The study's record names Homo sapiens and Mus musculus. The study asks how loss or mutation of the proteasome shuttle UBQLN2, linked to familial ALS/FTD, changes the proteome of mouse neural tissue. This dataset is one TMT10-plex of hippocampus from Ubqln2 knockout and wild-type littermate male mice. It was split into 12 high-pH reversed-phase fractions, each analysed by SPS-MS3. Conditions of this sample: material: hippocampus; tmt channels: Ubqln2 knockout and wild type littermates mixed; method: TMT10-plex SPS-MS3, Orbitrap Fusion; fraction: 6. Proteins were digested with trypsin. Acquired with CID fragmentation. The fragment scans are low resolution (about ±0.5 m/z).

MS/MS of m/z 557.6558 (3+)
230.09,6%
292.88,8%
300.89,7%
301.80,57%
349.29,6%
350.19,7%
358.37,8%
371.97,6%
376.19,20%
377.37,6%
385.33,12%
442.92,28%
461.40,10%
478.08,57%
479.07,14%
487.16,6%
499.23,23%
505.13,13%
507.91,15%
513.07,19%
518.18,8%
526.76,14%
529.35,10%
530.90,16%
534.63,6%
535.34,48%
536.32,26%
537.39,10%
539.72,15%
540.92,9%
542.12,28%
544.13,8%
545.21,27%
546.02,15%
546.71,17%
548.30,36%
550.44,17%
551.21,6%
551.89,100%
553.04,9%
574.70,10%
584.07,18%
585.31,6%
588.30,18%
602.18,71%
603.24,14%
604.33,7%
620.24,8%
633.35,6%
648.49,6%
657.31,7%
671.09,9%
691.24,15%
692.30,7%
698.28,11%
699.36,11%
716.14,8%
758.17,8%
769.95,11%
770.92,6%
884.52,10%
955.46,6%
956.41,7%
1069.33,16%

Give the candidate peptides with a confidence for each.
1. [TMT6plex]-LQNIADANPEK[TMT6plex] (confident, 99%)

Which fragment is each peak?
301.80: y3^2 | 376.19: y1 | 377.37: y1 13C | 385.33: b5^2 or y5-H2O^2 | 478.08: b7^2 | 505.13: y2 | 534.63: y8-H2O^2 | 535.34: b8^2 | 544.13: y8^2 | 551.89: precursor-H2O^3 | 574.70: b9-H2O^2 | 584.07: b9^2 or y3-H2O | 602.18: y3 | 603.24: y3 13C | 648.49: b10^2 | 698.28: b4 | 716.14: y4 | 884.52: b6 | 955.46: b7 | 956.41: y7-NH3 | 1069.33: b8 or y8-NH3

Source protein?
Lysosomal-trafficking regulator (Lyst, P97412, Mus musculus), residues 2126 to 2136.

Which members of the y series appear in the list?
y1, y2, y3, y4 and y8.

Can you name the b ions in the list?
b4, b6, b7, b8 and b10.